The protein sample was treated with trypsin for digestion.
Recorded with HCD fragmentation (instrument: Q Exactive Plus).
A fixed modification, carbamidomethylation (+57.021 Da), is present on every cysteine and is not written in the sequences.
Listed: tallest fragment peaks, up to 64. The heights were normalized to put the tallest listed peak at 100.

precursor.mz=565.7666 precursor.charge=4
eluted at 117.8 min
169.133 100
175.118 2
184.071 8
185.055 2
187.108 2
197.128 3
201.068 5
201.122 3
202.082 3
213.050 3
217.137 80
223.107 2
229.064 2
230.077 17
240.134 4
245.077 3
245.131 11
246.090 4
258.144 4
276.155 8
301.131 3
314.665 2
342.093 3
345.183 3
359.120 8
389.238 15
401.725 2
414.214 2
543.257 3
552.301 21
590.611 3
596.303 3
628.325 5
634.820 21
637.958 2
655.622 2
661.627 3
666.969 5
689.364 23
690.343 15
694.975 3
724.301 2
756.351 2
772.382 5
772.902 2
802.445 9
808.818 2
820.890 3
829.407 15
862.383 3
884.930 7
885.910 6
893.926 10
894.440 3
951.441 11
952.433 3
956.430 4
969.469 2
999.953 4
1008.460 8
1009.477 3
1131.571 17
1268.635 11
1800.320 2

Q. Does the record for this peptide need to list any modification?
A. Negative.

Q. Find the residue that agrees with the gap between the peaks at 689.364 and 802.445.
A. Difference 113.081, in line with leucine or isoleucine (L/I) (residue mass 113.084).

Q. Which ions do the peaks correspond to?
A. 217.14 a2+, 689.36 y5+, 552.30 y4+, 634.82 y11++, 230.08 internal ND, 1131.57 y10+, 389.24 y3+, 829.41 y14++, 690.34 y12-NH3++, 951.44 y16++, 245.13 b2+, 1268.64 y11+, 893.93 y15++, 802.45 y6+, 276.16 y2+, 359.12 internal NDE, 1008.46 y17++, 884.93 y15-H2O++, 772.38 y13++, 258.14 y2-H2O+, 999.95 y17-NH3++, 246.09 internal MN, 245.08 internal DE, 820.89 y14-NH3++, 543.26 internal HYLE, 202.08 internal ND-CO, 301.13 internal HY, 345.18 y5++, 401.73 y6++, 414.21 internal IHY

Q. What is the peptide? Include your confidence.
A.
#1 IMNDENFQHGGTNIHYLEK	99%

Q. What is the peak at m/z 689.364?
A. That peak, m/z 689.364, is y5+: the last 5 residues (HYLEK), charge 1+.

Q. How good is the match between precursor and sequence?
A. The theoretical m/z is 565.7667, which gives an error of -0.3 ppm.